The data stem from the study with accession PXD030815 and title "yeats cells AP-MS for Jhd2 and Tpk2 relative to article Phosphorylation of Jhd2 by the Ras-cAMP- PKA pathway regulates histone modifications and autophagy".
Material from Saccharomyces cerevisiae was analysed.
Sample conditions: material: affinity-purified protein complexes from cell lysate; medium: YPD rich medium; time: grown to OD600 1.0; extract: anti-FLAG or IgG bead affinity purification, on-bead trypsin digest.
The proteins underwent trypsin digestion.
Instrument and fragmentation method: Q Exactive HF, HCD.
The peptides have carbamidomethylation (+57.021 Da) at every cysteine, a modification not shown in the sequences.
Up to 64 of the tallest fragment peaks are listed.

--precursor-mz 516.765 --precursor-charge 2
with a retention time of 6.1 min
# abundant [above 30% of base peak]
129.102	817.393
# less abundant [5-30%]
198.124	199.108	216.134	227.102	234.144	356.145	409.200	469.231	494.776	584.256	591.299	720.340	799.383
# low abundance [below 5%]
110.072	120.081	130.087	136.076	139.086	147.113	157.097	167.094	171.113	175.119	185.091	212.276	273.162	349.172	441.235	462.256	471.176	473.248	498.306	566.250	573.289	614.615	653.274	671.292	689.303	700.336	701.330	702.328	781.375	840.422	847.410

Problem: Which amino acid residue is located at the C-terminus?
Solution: K, that is, lysine.

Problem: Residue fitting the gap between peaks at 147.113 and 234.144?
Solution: The two peaks differ by 87.031; this matches serine (S), residue mass 87.032.

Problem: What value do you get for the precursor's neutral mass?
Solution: Computed: 1031.515 Da. Method: (m/z − 1.00728) × 2.

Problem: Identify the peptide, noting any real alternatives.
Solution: SKPEELDSK [confident, 99%]

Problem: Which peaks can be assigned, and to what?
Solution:
129.102  y1-H2O
130.087  y1-NH3
147.113  y1
198.124  b2-H2O
199.108  b2-NH3
216.134  b2
227.102  internal-PE
234.144  y2
349.172  y3
356.145  internal-PEE
409.200  y7^2
462.256  y4
469.231  internal-PEEL
473.248  y8^2
573.289  y5-H2O
584.256  internal-PEELD
591.299  y5
671.292  internal-PEELDS
702.328  y6-H2O
720.340  y6
781.375  b7-H2O
799.383  b7
817.393  y7

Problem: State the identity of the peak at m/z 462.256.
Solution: What appears at m/z 462.256 is y4, namely the last 4 residues (LDSK), charge 1+.

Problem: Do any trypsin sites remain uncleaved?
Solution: No site was missed.

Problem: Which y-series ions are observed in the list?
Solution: y1, y2, y3, y4, y5, y6, y7 and y8.